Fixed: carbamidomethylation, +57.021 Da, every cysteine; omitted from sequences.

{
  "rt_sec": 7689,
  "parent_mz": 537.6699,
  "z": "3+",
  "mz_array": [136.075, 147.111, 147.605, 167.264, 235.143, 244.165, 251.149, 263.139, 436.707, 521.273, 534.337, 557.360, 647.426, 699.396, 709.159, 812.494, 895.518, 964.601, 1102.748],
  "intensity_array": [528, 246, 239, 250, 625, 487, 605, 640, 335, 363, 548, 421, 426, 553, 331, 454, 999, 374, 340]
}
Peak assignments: -
Peptide: unknown
Precursor neutral mass: 1609.988 Da

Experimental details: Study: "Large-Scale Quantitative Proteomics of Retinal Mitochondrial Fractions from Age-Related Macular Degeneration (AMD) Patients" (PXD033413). The specimen is from Homo sapiens. The sample: material: retinal pigment epithelium, organelle-enriched fraction; clinical group: early AMD (Minnesota Grading System stage 2). The proteins underwent trypsin digestion. Instrument: Orbitrap Fusion Lumos.